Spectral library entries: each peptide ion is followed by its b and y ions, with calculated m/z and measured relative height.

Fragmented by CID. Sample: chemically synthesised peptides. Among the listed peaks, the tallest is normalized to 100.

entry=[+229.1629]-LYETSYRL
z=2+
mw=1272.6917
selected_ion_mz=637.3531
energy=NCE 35
288.203   4 y2
320.177   2 y5^2+
343.254   59 b1
384.698   1 y6^2+
451.266   9 y3
466.230   1 y7^2+
506.318   63 b2
538.298   13 y4
571.806   100 b7^2+
736.408   31 b4
768.389   24 y6
823.440   58 b5
931.452   80 y7
986.503   24 b6
//

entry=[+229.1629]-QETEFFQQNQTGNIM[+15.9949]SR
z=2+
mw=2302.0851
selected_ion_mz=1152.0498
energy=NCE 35
487.271   50 b2
717.362   100 b4
864.430   100 b5
1011.498   100 b6
1139.557   50 b7
1267.616   50 b8
1509.717   50 b10
//

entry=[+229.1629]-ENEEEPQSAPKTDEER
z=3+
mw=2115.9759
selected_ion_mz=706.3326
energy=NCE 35
304.162   26 y2
359.213   3 b1
389.190   2 y6^2+
433.204   16 y3
437.717   20 y7^2+
473.256   9 b2
516.751   12 y9^2+
548.231   5 y4
580.781   2 y10^2+
602.298   11 b3
629.307   79 y11^2+
649.279   14 y5
693.828   4 y12^2+
731.341   21 b4
758.350   3 y13^2+
777.374   5 y6
785.383   3 b12^2+
822.871   1 y14^2+
842.897   17 b13^2+
860.383   100 b5
874.427   65 y7
879.892   1 y15^2+
907.418   46 b14^2+
945.464   10 y8
957.436   2 b6
971.939   4 b15^2+
1032.496   13 y9
1085.495   6 b7
1160.554   2 y10
1172.527   3 b8
1243.564   16 b9
1257.607   3 y11
//

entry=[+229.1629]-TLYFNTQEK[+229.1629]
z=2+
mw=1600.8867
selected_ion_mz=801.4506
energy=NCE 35
331.218   38 b1
376.276   57 y1
444.302   68 b2
505.318   31 y2
579.803   18 y7^2+
607.365   80 b3
633.377   29 y3
734.425   43 y4
754.434   49 b4
848.468   65 y5
868.477   37 b5
969.524   19 b6
995.536   100 y6
1097.583   19 b7
1158.599   87 y7
1226.625   44 b8
1271.683   43 y8
//

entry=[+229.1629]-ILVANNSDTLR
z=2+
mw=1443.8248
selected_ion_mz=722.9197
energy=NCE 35
288.203   5 y2
343.254   47 b1
389.251   64 y3
456.338   52 b2
504.278   4 y4
555.407   46 b3
591.310   4 y5
626.444   24 b4
705.353   17 y6
740.487   10 b5
819.396   18 y7
854.530   7 b6
890.433   62 y8
941.562   8 b7
989.501   61 y9
1056.589   75 b8
1102.585   100 y10
1157.636   16 b9
1270.720   15 b10
//

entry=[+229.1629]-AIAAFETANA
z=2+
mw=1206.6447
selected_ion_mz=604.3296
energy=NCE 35
204.098   21 y2
275.135   7 y3
301.207   7 b1
376.183   21 y4
414.291   14 b2
485.328   18 b3
505.225   14 y5
556.366   29 b4
652.294   11 y6
703.434   46 b5
723.331   7 y7
794.368   4 y8
832.477   100 b6
933.524   29 b7
1004.561   93 b8
//

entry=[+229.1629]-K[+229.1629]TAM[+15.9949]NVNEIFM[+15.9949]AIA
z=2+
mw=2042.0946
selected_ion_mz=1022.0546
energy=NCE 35
568.280   1 y5
587.428   3 b1
617.355   2 b7^2+
681.364   9 y6
688.476   1 b2
738.418   21 b9^2+
759.513   1 b3
811.952   24 b10^2+
885.470   48 b11^2+
906.548   6 b4
920.989   100 b12^2+
977.531   55 b13^2+
1119.660   3 b6
1233.703   2 b7
1362.745   4 b8
1475.829   8 b9
1622.898   3 b10
//